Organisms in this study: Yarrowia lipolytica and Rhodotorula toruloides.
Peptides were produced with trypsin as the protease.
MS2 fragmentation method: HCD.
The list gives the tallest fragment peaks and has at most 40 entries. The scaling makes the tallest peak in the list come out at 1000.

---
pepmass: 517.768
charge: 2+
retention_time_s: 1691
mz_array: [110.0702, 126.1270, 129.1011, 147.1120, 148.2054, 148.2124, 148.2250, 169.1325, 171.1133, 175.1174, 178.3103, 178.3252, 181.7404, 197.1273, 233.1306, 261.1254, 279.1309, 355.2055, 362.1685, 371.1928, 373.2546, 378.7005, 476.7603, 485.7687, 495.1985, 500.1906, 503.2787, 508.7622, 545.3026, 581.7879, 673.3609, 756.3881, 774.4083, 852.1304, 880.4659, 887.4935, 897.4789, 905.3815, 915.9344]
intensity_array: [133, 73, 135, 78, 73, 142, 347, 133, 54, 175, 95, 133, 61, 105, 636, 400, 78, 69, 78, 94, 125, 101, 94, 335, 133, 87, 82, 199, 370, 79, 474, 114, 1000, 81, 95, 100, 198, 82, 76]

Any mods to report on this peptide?
Yes, it bears oxidation on M1.

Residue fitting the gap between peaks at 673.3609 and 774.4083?
It works out to 101.0474, which fits threonine (T) (residue mass 101.0477).

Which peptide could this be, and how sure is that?
1. M(ox)LTQGDVVR, secure

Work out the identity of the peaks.
774.41 y7; 233.13 a2; 673.36 y6; 261.13 b2; 545.30 y5; 485.77 p-64^2+; 508.76 p-18^2+; 175.12 y1; 373.25 y3; 197.13 b2-64; 378.70 y7-18^2+; 887.49 y8; 371.19 GDVV internal

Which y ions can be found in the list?
y1, y3, y5, y6, y7 and y8.